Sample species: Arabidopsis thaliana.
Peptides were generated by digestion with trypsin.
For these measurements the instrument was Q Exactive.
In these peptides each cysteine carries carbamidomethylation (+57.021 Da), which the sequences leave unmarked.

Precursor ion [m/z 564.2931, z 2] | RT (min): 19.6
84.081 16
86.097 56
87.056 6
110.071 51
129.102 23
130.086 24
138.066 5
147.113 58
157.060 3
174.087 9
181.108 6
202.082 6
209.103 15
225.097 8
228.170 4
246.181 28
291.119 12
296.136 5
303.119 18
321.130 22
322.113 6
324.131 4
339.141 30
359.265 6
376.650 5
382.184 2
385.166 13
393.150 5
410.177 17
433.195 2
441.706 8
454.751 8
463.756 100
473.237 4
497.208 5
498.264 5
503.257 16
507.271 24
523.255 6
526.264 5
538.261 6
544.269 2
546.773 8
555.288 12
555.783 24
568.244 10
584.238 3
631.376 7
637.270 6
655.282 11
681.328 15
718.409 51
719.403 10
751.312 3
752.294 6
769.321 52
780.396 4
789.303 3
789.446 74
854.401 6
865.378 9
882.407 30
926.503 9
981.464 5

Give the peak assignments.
[(84.081, "immonium K-NH3"), (86.097, "immonium L/I"), (87.056, "a1"), (110.071, "immonium H"), (129.102, "y1-H2O"), (130.086, "y1-NH3"), (147.113, "y1"), (174.087, "a2"), (181.108, "HA-CO internal"), (202.082, "b2"), (209.103, "HA internal"), (225.097, "SH internal"), (228.170, "y2-H2O"), (246.181, "y2"), (296.136, "SHA internal"), (321.130, "b3-H2O"), (322.113, "b3-NH3"), (339.141, "b3"), (359.265, "y3"), (376.650, "b8-NH3 2+"), (382.184, "a4"), (385.166, "b8 2+"), (393.150, "b4-NH3"), (410.177, "b4"), (433.195, "b9-NH3 2+"), (441.706, "b9 2+"), (454.751, "y9-H2O 2+"), (463.756, "y9 2+"), (497.208, "b5"), (498.264, "y10-H2O 2+"), (507.271, "y10 2+"), (555.288, "parent-H2O 2+"), (555.783, "parent-NH3 2+"), (584.238, "b6"), (631.376, "y6"), (637.270, "b7-H2O"), (655.282, "b7"), (718.409, "y7"), (751.312, "b8-H2O"), (752.294, "b8-NH3"), (769.321, "b8"), (789.446, "y8"), (865.378, "b9-NH3"), (882.407, "b9"), (926.503, "y9"), (981.464, "b10")]

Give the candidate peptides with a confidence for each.
1. NSHASSANLVK, 0.99

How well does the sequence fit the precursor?
theoretical_mz=564.2938; error=-1.3 ppm.

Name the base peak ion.
m/z 463.756 represents y9 2+, namely the last 9 residues (HASSANLVK), charge 2+.

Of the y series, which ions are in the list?
y1, y2, y3, y6, y7, y8, y9 and y10.

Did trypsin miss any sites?
Missed sites: 0.